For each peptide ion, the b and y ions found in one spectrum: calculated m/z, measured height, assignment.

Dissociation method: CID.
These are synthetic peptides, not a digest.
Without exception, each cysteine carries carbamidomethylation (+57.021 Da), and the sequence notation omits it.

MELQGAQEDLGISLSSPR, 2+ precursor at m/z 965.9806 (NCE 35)
272.172 : 1 (y2)
359.204 : 10 (y3)
374.174 : 4 (b3)
446.236 : 18 (y4)
465.274 : 1 (y9^2+)
502.233 : 8 (b4)
522.788 : 1 (y10^2+)
559.254 : 20 (b5)
559.320 : 20 (y5)
587.309 : 1 (y11^2+)
630.292 : 7 (b6)
646.352 : 100 (y6)
651.338 : 1 (y12^2+)
715.368 : 1 (y14^2+)
758.350 : 9 (b7)
759.436 : 14 (y7)
779.397 : 21 (y15^2+)
816.457 : 51 (y8)
835.939 : 27 (y16^2+)
887.393 : 11 (b8)
900.460 : 2 (y17^2+)
929.541 : 19 (y9)
1002.420 : 12 (b9)
1044.568 : 23 (y10)
1115.504 : 22 (b10)
1172.525 : 8 (b11)
1173.611 : 32 (y11)
1285.609 : 57 (b12)
1301.670 : 34 (y12)
1372.641 : 21 (b13)
1372.707 : 21 (y13)
1429.728 : 41 (y14)
1485.725 : 12 (b14)
1557.787 : 5 (y15)
1572.757 : 14 (b15)
1659.789 : 8 (b16)
1670.871 : 1 (y16)
1756.842 : 1 (b17)

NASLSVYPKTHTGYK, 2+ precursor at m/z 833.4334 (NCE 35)
273.119 : 2 (b3)
310.176 : 7 (y2)
367.198 : 4 (y3)
386.203 : 2 (b4)
466.253 : 2 (y8^2+)
468.245 : 8 (y4)
473.235 : 4 (b5)
531.285 : 1 (b10^2+)
547.785 : 3 (y9^2+)
572.304 : 4 (b6)
597.319 : 2 (y10^2+)
605.304 : 6 (y5)
640.835 : 15 (y11^2+)
678.849 : 4 (b13^2+)
697.377 : 19 (y12^2+)
706.352 : 9 (y6)
735.367 : 6 (b7)
740.893 : 29 (y13^2+)
760.381 : 12 (b14^2+)
776.412 : 5 (y14^2+)
931.500 : 100 (y8)
960.515 : 2 (b9)
1061.563 : 4 (b10)
1094.563 : 82 (y9)
1193.631 : 21 (y10)
1198.621 : 8 (b11)
1280.663 : 33 (y11)
1299.669 : 5 (b12)
1356.691 : 3 (b13)
1393.747 : 6 (y12)
1480.779 : 3 (y13)
1519.754 : 2 (b14)

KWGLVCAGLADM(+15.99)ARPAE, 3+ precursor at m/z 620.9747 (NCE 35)
219.098 : 1 (y2)
243.147 : 1 (b4^2+)
272.148 : 1 (y5^2+)
315.182 : 1 (b2)
316.150 : 27 (y3)
345.666 : 1 (y6^2+)
372.203 : 1 (b3)
372.697 : 1 (b6^2+)
403.179 : 3 (y7^2+)
408.215 : 1 (b7^2+)
436.726 : 1 (b8^2+)
438.698 : 5 (y8^2+)
472.251 : 9 (y4)
485.287 : 3 (b4)
493.268 : 4 (b9^2+)
495.240 : 2 (y9^2+)
523.750 : 1 (y10^2+)
528.787 : 7 (b10^2+)
543.289 : 9 (y5)
559.269 : 1 (y11^2+)
584.355 : 3 (b5)
586.300 : 5 (b11^2+)
639.284 : 2 (y12^2+)
659.818 : 10 (b12^2+)
688.818 : 2 (y13^2+)
690.324 : 3 (y6)
695.336 : 5 (b13^2+)
744.386 : 2 (b6)
745.361 : 1 (y14^2+)
773.387 : 85 (b14^2+)
773.871 : 100 (y15^2+)
805.351 : 12 (y7)
815.423 : 1 (b7)
821.913 : 1 (b15^2+)
857.432 : 19 (b16^2+)
866.911 : 4 (y16^2+)
872.445 : 2 (b8)
876.388 : 8 (y8)
985.529 : 4 (b9)
989.472 : 1 (y9)
1046.494 : 1 (y10)
1056.566 : 2 (b10)
1117.531 : 1 (y11)
1171.593 : 1 (b11)
1277.561 : 1 (y12)

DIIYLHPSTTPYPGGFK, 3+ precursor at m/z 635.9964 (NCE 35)
229.118 : 5 (b2)
253.142 : 1 (y5^2+)
294.181 : 1 (y2)
334.674 : 1 (y6^2+)
342.202 : 3 (b3)
351.203 : 1 (y3)
378.208 : 1 (b6^2+)
383.200 : 4 (y7^2+)
408.224 : 1 (y4)
433.724 : 1 (y8^2+)
470.250 : 1 (b8^2+)
484.248 : 1 (y9^2+)
505.266 : 3 (b4)
505.277 : 3 (y5)
520.774 : 1 (b9^2+)
527.764 : 1 (y10^2+)
571.298 : 3 (b10^2+)
576.290 : 1 (y11^2+)
618.350 : 4 (b5)
644.820 : 1 (y12^2+)
668.340 : 1 (y6)
701.356 : 9 (b12^2+)
701.362 : 9 (y13^2+)
755.409 : 1 (b6)
765.393 : 7 (y7)
778.393 : 1 (b14^2+)
782.893 : 35 (y14^2+)
839.435 : 100 (y15^2+)
866.441 : 1 (y8)
880.438 : 1 (b16^2+)
939.493 : 1 (b8)
967.488 : 1 (y9)
1040.541 : 1 (b9)
1054.520 : 1 (y10)
1141.589 : 1 (b10)
1151.573 : 1 (y11)
1288.632 : 1 (y12)
1401.705 : 1 (b12)
1401.716 : 1 (y13)

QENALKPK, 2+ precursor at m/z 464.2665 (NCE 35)
147.113 : 19 (y1)
243.176 : 10 (y4^2+)
244.166 : 48 (y2)
258.108 : 20 (b2)
278.694 : 2 (y5^2+)
335.716 : 5 (y6^2+)
372.151 : 100 (b3)
372.261 : 100 (y3)
391.214 : 15 (b7^2+)
400.237 : 33 (y7^2+)
443.188 : 64 (b4)
485.345 : 98 (y4)
556.273 : 55 (b5)
556.382 : 55 (y5)
670.425 : 22 (y6)
684.367 : 16 (b6)
781.420 : 38 (b7)
799.467 : 27 (y7)

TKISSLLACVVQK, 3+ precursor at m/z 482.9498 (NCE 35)
147.113 : 9 (y1)
172.121 : 1 (b3^2+)
187.624 : 1 (y3^2+)
230.150 : 8 (b2)
237.158 : 1 (y4^2+)
259.153 : 1 (b5^2+)
275.171 : 9 (y2)
315.695 : 5 (b6^2+)
317.173 : 10 (y5^2+)
343.234 : 2 (b3)
352.692 : 27 (y6^2+)
372.237 : 38 (b7^2+)
374.240 : 13 (y3)
407.755 : 28 (b8^2+)
409.234 : 40 (y7^2+)
430.266 : 3 (b4)
473.308 : 14 (y4)
509.292 : 1 (y9^2+)
517.298 : 2 (b5)
537.305 : 11 (b10^2+)
552.808 : 1 (y10^2+)
586.839 : 13 (b11^2+)
609.350 : 5 (y11^2+)
630.382 : 36 (b6)
633.339 : 49 (y5)
650.868 : 100 (b12^2+)
673.397 : 1 (y12^2+)
704.376 : 53 (y6)
743.466 : 19 (b7)
814.503 : 6 (b8)
817.460 : 6 (y7)
930.544 : 1 (y8)
974.534 : 1 (b9)
1017.576 : 1 (y9)
1073.602 : 1 (b10)
1104.608 : 1 (y10)
1172.671 : 1 (b11)

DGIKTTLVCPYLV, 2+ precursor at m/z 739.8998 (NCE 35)
231.170 : 2 (y2)
286.140 : 1 (b3)
365.211 : 1 (b7^2+)
394.234 : 1 (y3)
414.235 : 1 (b4)
491.286 : 26 (y4)
515.282 : 2 (b5)
543.287 : 17 (b10^2+)
616.330 : 6 (b6)
624.818 : 29 (b11^2+)
651.317 : 93 (y5)
653.876 : 2 (y11^2+)
681.360 : 93 (b12^2+)
729.414 : 9 (b7)
750.385 : 3 (y6)
828.483 : 100 (b8)
863.470 : 3 (y7)
964.517 : 1 (y8)
988.513 : 36 (b9)
1065.565 : 4 (y9)
1085.566 : 1 (b10)
1193.660 : 2 (y10)
1248.629 : 10 (b11)
1361.713 : 1 (b12)
1363.765 : 1 (y12)

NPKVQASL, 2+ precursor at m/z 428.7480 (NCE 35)
132.102 : 7 (y1)
212.103 : 2 (b2)
219.134 : 16 (y2)
220.137 : 1 (b4^2+)
284.166 : 1 (b5^2+)
290.171 : 7 (y3)
319.685 : 3 (b6^2+)
323.200 : 3 (y6^2+)
340.198 : 6 (b3)
363.201 : 44 (b7^2+)
371.727 : 100 (y7^2+)
418.230 : 3 (y4)
439.266 : 3 (b4)
517.298 : 2 (y5)
567.325 : 11 (b5)
638.362 : 20 (b6)
645.393 : 5 (y6)
725.394 : 23 (b7)
742.446 : 8 (y7)

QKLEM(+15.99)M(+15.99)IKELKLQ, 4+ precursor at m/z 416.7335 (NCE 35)
129.084 : 21 (b2^2+)
147.076 : 15 (y1)
250.147 : 3 (b4^2+)
251.173 : 5 (y4^2+)
253.497 : 11 (y6^3+)
257.161 : 2 (b2)
260.160 : 20 (y2)
315.695 : 23 (y5^2+)
323.665 : 4 (b5^2+)
340.204 : 14 (y8^3+)
345.517 : 7 (b8^3+)
370.245 : 5 (b3)
379.742 : 15 (y6^2+)
388.255 : 76 (y3)
388.531 : 76 (b9^3+)
389.215 : 58 (y9^3+)
426.226 : 18 (b10^3+)
432.230 : 6 (y10^3+)
436.284 : 31 (y7^2+)
468.924 : 6 (b11^3+)
499.287 : 5 (b4)
501.340 : 100 (y4)
506.619 : 11 (b12^3+)
509.802 : 44 (y8^2+)
512.623 : 40 (y12^3+)
517.772 : 11 (b8^2+)
582.294 : 3 (b9^2+)
583.320 : 42 (y9^2+)
630.382 : 40 (y5)
638.836 : 18 (b10^2+)
646.323 : 1 (b5)
647.841 : 12 (y10^2+)
704.383 : 15 (y11^2+)
758.477 : 3 (y6)
759.425 : 3 (b12^2+)
793.358 : 1 (b6)
871.561 : 2 (y7)
906.442 : 2 (b7)
1018.597 : 1 (y8)

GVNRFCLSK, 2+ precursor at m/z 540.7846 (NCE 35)
157.097 : 2 (b2)
214.124 : 1 (b4^2+)
234.145 : 38 (y2)
254.133 : 3 (y4^2+)
271.140 : 4 (b3)
327.668 : 1 (y5^2+)
347.229 : 13 (y3)
367.674 : 13 (b6^2+)
405.718 : 4 (y6^2+)
424.216 : 6 (b7^2+)
427.241 : 25 (b4)
462.740 : 20 (y7^2+)
467.732 : 17 (b8^2+)
507.260 : 20 (y4)
512.274 : 60 (y8^2+)
574.310 : 17 (b5)
654.328 : 18 (y5)
734.340 : 37 (b6)
810.429 : 3 (y6)
847.424 : 100 (b7)
924.472 : 12 (y7)
934.456 : 99 (b8)

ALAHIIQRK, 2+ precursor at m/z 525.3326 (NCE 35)
147.113 : 1 (y1)
185.128 : 28 (b2)
197.116 : 2 (b4^2+)
256.166 : 32 (b3)
303.214 : 10 (y2)
310.200 : 2 (b6^2+)
329.224 : 4 (y5^2+)
374.229 : 2 (b7^2+)
393.224 : 39 (b4)
397.753 : 100 (y6^2+)
431.272 : 21 (y3)
433.272 : 91 (y7^2+)
452.280 : 41 (b8^2+)
489.814 : 18 (y8^2+)
506.309 : 75 (b5)
544.357 : 79 (y4)
619.393 : 22 (b6)
657.441 : 68 (y5)
747.451 : 8 (b7)
794.500 : 23 (y6)
865.537 : 13 (y7)
903.552 : 12 (b8)
978.621 : 1 (y8)